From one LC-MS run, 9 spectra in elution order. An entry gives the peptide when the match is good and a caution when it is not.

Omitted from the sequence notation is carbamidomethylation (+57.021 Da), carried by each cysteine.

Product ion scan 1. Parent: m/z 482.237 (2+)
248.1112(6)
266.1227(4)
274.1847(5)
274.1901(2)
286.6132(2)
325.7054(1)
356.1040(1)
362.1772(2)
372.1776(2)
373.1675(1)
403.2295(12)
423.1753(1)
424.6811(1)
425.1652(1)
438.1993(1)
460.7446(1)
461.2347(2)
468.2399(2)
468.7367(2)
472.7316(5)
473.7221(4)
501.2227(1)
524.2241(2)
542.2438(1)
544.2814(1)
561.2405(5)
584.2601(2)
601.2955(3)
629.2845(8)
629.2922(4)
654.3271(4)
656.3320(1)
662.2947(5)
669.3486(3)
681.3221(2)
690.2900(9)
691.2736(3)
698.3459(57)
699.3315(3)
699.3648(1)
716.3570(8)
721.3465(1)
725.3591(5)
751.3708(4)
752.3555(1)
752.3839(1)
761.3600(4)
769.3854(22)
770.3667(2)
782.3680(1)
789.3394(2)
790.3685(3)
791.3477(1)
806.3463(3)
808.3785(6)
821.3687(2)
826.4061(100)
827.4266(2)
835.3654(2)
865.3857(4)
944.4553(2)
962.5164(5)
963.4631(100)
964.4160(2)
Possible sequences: unknown

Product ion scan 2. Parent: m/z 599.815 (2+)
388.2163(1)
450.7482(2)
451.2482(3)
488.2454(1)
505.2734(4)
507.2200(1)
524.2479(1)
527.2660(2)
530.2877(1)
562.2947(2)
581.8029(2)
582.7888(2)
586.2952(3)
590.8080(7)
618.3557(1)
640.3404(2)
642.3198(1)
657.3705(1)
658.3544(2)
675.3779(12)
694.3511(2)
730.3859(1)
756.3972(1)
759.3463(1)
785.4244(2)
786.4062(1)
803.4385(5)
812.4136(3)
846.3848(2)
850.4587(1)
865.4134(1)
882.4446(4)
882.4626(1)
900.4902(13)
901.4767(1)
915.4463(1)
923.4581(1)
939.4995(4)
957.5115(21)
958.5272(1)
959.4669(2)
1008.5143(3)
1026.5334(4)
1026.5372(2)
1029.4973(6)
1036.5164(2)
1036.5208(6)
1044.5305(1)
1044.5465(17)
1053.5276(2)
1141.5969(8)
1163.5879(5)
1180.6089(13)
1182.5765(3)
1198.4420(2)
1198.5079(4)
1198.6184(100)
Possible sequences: not identified

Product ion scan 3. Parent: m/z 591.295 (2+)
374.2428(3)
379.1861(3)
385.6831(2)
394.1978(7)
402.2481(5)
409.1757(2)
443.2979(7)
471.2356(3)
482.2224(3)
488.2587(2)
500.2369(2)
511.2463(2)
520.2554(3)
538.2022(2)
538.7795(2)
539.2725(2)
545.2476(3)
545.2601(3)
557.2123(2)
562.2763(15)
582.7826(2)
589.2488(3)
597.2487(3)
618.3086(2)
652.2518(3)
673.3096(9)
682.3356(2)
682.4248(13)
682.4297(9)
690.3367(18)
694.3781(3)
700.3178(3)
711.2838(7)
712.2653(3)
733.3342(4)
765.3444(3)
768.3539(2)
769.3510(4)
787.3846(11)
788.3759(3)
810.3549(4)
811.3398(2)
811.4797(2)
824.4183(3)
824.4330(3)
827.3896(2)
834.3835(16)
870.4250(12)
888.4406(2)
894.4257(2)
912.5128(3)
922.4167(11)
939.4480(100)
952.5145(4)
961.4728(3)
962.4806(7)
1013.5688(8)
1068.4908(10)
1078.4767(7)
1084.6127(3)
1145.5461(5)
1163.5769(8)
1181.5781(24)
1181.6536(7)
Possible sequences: no confident match

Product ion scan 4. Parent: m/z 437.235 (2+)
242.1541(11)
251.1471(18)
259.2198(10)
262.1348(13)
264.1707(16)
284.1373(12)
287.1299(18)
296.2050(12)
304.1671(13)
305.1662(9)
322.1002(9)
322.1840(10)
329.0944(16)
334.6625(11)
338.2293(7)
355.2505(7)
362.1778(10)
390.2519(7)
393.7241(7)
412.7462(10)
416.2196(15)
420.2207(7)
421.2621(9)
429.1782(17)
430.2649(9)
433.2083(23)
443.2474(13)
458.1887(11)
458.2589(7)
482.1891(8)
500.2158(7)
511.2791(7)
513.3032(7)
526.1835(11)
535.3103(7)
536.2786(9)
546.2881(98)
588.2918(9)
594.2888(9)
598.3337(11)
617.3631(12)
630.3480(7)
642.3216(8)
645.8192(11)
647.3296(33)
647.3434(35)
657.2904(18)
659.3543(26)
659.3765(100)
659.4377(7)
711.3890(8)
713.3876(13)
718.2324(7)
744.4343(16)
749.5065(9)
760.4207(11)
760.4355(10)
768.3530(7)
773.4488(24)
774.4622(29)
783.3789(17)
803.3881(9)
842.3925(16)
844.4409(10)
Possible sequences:
#1 DVLLEER (favoured)
What each peak is: 287.1299 = y(2)-NH3, 304.1671 = y(2), 433.2083 = y(3), 546.2881 = y(4), 659.3765 = y(5)

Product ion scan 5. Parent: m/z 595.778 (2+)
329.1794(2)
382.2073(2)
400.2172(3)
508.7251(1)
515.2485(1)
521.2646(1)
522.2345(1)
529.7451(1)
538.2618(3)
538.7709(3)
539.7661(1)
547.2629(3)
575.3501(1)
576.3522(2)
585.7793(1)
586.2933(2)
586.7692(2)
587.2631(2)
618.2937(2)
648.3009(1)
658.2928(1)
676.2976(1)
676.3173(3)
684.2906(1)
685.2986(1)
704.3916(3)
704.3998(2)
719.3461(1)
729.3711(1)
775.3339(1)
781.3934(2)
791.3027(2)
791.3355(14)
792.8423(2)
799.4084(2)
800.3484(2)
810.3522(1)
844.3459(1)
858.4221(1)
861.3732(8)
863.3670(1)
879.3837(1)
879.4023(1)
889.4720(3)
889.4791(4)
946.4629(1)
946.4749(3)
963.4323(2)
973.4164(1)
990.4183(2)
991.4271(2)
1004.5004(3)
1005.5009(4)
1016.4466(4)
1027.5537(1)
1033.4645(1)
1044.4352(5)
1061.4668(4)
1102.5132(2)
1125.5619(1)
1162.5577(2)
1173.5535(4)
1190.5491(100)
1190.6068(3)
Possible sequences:
#1 INYFDFSER (uncertain)
What each peak is: 538.2618 = b(4), 586.7692 = precursor-H2O(2+), 587.2631 = precursor-NH3(2+), 800.3484 = b(6), 963.4323 = y(7), 1016.4466 = b(8), 1190.5491 = precursor

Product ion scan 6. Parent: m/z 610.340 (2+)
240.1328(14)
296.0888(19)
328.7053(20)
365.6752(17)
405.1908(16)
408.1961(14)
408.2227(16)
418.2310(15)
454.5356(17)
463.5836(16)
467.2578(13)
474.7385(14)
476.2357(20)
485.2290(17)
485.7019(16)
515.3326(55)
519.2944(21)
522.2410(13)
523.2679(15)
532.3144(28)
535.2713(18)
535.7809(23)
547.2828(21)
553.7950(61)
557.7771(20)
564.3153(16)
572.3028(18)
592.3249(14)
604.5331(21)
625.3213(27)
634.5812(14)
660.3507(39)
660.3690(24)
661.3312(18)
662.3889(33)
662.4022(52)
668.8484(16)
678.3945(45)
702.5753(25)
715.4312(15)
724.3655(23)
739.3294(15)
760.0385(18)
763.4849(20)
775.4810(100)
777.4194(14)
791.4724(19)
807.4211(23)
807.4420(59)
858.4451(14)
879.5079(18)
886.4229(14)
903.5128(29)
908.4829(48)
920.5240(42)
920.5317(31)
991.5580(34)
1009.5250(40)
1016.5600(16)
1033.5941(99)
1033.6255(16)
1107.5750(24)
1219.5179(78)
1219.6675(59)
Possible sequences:
#1 LPTTFISIDGR (probable)
Calculated monoisotopic mass: 1218.6608 Da
What each peak is: 547.2828 = y(5), 553.7950 = y(10)(2+), 660.3690 = y(6), 807.4420 = y(7), 908.4829 = y(8), 1009.5250 = y(9), 1219.6675 = precursor

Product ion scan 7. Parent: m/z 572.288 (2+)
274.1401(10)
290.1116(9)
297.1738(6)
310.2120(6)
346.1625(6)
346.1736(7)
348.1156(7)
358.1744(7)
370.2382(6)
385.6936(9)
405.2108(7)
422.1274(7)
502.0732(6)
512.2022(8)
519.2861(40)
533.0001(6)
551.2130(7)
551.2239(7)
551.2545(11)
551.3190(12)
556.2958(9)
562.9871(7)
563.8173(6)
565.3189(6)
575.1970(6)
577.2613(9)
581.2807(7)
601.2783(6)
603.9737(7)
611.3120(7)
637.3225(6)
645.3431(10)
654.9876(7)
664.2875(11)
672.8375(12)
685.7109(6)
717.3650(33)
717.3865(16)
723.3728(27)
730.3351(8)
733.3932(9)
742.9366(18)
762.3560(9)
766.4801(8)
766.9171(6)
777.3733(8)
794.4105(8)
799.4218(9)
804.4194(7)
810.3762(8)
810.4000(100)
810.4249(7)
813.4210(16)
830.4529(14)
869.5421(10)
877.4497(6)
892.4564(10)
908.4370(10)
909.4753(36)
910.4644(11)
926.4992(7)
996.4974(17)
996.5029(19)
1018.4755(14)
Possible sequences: not identified

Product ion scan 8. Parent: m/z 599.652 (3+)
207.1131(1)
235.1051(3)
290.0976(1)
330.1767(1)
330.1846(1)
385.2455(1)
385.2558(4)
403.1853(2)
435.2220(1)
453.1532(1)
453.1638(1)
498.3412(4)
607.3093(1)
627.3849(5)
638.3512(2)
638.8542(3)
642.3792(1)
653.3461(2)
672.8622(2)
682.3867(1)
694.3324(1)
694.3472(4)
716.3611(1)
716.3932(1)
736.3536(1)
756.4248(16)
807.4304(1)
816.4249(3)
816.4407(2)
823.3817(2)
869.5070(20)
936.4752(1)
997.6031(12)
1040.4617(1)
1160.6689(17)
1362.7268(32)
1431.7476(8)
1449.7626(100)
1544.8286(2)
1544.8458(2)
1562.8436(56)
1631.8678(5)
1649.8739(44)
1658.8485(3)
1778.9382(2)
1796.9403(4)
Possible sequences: unidentified

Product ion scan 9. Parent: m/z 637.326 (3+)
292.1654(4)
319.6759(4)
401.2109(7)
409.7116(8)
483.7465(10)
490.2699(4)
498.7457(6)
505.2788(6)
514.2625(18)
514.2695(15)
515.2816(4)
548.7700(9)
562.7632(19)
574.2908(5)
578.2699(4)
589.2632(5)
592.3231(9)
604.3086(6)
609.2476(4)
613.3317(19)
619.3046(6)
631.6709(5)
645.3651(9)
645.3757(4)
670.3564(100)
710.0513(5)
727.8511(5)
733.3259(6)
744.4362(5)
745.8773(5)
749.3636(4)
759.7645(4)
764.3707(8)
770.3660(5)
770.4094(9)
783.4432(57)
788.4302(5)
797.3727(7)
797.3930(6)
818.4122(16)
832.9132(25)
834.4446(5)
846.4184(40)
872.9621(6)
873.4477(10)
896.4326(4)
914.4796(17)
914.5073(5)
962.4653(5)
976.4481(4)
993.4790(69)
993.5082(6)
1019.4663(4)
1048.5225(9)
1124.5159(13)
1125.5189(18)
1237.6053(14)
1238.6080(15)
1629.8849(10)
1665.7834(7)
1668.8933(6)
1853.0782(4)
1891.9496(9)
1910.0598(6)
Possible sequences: no confident match
Seems to contain ions of: YDNRPSLFMLGVGYKF, charge 3, m/z 636.32; its peaks: 514.2695 = y(4), 613.3317 = y(5), 670.3564 = y(6), 733.3259 = b(6), 783.4432 = y(7), 914.4796 = y(8), 993.4790 = b(8), 1124.5159 = b(9), 1237.6053 = b(10)

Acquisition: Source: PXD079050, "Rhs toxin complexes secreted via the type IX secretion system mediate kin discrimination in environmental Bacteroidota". Sample: Chryseobacterium nematophagum. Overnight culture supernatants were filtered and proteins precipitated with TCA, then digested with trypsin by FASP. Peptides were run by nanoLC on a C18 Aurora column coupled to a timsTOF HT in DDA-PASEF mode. Sample conditions: material: culture supernatant (secreted proteins); time: overnight culture; extract: TCA precipitation. For digestion, trypsin was used. The spectra were recorded on timsTOF HT.